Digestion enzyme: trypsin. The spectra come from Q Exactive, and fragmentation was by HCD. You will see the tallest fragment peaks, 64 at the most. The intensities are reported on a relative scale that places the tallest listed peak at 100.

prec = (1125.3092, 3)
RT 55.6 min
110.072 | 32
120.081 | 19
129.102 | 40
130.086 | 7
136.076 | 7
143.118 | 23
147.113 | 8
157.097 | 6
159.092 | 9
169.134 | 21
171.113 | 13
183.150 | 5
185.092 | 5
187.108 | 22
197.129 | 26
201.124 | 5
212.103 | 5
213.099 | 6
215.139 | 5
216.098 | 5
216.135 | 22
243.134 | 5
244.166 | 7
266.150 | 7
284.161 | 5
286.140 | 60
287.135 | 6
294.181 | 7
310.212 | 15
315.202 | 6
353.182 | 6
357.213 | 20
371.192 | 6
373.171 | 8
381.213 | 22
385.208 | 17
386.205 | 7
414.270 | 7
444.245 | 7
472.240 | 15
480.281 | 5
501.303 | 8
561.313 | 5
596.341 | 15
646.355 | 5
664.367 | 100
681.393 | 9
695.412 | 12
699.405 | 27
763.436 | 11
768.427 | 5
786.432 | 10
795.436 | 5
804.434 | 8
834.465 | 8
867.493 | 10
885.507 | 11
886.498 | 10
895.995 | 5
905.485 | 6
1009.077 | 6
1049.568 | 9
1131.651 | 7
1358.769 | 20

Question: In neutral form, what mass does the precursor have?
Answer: From (m/z − 1.00728) × 3 we get 3372.906 Da.

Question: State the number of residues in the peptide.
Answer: The peptide has 34 residues.

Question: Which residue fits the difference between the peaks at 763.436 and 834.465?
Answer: Subtraction gives 71.029, which matches the residue mass of alanine (A) (71.037).

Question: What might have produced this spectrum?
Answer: GLDVSKVSVPVIGGHSGVTIIPVISQAVPSVSFK
Probability correct: 99%

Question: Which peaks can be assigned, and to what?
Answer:
147.113	y1
294.181	y2
381.213	y3
480.281	y4
284.161	y5²⁺
664.367	y6
763.436	y7
834.465	y8
1049.568	y10
1358.769	y13
171.113	b2
286.140	b3
385.208	b4
472.240	b5
699.405	b7
786.432	b8
885.507	b9
795.436	b17²⁺
129.102	y1-H2O
130.086	y1-NH3
646.355	y6-H2O
681.393	b7-H2O
768.427	b8-H2O
867.493	b9-H2O
886.498	b19-H2O²⁺
143.118	a2
357.213	a4
444.245	a5
157.097	internal GV
169.134	internal VP-CO
185.092	internal PS
187.108	internal VS
197.129	internal VP
201.124	internal VT
215.139	internal TI
216.098	internal SQ
216.135	internal SK
287.135	internal SQA
310.212	internal PVI
315.202	internal VSK
371.192	internal PSVS
386.205	internal SQAV
414.270	internal VSKV
561.313	internal PVIGGH
596.341	internal PVISQA
110.072	immonium H
120.081	immonium F

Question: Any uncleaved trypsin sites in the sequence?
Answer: Number missed: 1, directly after K6.